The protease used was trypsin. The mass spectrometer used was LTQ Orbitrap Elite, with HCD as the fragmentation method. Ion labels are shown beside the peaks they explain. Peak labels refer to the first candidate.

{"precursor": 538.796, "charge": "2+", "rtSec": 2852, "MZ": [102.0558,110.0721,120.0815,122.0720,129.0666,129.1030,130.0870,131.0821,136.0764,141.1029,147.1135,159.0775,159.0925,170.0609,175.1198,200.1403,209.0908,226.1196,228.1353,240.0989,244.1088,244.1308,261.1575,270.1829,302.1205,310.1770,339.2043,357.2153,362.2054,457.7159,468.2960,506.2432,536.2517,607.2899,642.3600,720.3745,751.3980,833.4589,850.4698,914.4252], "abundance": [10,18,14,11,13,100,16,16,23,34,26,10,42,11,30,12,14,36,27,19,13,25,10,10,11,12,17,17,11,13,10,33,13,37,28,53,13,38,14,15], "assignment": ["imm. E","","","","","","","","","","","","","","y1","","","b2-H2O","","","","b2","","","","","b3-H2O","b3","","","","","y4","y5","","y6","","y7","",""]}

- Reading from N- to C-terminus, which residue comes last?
  Arginine, written R.

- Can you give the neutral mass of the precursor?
  Using (m/z − 1.00728) × 2, the mass is 1075.577 Da.

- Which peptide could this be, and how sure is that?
  DKLLATMER
Confidence: 99%
Also possible: none close

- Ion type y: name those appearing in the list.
  y1, y4, y5, y6 and y7.